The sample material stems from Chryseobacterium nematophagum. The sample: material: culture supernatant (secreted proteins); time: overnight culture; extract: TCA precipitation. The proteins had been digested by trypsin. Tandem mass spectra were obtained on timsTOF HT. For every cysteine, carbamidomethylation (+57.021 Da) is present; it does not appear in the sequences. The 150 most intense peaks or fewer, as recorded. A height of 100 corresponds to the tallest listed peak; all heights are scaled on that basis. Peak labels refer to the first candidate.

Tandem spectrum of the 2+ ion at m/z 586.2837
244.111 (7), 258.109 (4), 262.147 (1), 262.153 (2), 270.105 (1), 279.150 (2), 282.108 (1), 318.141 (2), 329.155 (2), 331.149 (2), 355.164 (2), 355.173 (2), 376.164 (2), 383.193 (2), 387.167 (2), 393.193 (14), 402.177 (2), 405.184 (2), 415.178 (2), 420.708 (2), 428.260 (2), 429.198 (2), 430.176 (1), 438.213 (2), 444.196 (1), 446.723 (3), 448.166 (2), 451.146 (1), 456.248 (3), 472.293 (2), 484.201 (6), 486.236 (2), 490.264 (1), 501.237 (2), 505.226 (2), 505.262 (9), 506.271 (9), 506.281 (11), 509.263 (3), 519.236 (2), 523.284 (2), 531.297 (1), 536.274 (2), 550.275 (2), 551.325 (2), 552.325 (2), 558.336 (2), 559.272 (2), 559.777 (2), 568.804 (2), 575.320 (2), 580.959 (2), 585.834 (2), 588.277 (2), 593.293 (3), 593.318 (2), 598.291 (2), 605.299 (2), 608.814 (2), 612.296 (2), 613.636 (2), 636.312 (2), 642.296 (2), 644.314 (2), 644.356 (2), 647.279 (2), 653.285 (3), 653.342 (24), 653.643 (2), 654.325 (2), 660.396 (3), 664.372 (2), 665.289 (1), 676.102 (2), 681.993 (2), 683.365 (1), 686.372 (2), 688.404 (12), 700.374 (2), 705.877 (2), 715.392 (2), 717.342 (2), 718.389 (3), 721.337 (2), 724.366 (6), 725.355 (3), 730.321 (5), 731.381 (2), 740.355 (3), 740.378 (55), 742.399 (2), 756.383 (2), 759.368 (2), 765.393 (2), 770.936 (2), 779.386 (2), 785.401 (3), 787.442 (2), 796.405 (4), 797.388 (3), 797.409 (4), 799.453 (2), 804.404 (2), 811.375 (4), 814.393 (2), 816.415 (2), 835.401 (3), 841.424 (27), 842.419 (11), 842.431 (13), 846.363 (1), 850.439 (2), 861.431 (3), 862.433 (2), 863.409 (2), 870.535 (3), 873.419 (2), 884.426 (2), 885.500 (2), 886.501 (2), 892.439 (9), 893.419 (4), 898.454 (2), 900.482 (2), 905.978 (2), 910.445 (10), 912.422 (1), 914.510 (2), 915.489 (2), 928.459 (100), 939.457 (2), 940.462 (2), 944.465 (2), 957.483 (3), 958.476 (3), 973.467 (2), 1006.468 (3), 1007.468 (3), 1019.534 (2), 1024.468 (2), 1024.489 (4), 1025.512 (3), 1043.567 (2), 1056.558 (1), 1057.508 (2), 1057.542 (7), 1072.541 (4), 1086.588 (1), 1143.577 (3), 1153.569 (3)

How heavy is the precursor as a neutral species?
Take the m/z, subtract 1.00728, multiply what remains by 2, and you get 1170.553 Da.

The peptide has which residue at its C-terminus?
R (arginine).

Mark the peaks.
ion	m/z
y2	262.153
y3	393.193
y4	506.271
y5	653.342
y6	740.378
y7	841.424
y8	928.459
b2	244.111
b7	779.386
y3-17	376.164
y5-17	636.312
y8-18	910.445
y7 13C	842.431

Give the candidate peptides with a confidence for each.
GWSTSFLMSR
Match confidence: 99%
Competing matches: none